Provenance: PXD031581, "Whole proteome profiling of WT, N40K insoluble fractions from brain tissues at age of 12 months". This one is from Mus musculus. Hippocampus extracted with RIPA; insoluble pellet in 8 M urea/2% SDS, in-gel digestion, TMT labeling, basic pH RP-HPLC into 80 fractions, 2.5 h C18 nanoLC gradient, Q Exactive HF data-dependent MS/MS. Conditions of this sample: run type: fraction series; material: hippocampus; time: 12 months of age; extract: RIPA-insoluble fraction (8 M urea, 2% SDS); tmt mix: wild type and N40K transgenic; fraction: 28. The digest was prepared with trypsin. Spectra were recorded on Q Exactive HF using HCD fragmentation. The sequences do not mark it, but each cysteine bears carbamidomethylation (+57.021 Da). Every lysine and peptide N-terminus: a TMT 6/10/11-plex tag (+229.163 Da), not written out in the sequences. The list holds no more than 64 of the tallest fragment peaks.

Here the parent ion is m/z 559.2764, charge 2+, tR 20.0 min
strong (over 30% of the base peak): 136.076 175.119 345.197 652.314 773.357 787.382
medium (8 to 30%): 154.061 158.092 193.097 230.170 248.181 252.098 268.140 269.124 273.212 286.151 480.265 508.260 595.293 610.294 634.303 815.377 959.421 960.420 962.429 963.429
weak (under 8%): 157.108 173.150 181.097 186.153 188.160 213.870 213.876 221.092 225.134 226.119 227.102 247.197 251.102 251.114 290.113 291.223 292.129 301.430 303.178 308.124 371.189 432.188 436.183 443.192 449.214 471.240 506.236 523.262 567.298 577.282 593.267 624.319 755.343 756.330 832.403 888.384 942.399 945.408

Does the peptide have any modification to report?
No reportable modification.

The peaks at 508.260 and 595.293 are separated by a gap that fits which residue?
The observed gap, 87.033, agrees with the residue mass of serine (S), 87.032.

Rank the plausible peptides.
DYSGYQR
Posterior probability: 99%
Other possibilities: none close

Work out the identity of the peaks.
136.08 -> imm(Y); 157.11 -> y(1)-H2O; 158.09 -> y(1)-NH3; 175.12 -> y(1); 193.10 -> internal GY-CO; 221.09 -> internal GY; 230.17 -> intact tag; 251.10 -> internal YS; 286.15 -> y(2)-NH3; 290.11 -> internal YSG-H2O; 292.13 -> internal YQ; 303.18 -> y(2); 308.12 -> internal YSG; 345.20 -> b(1); 436.18 -> internal SGYQ; 449.21 -> y(3)-NH3; 480.27 -> a(2); 506.24 -> y(4)-NH3; 508.26 -> b(2); 523.26 -> y(4); 567.30 -> a(3); 577.28 -> b(3)-H2O; 593.27 -> y(5)-NH3; 595.29 -> b(3); 610.29 -> y(5); 624.32 -> a(4); 634.30 -> b(4)-H2O; 652.31 -> b(4); 755.34 -> y(6)-H2O; 756.33 -> y(6)-NH3; 773.36 -> y(6); 787.38 -> a(5); 815.38 -> b(5)

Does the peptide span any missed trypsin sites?
The peptide contains none.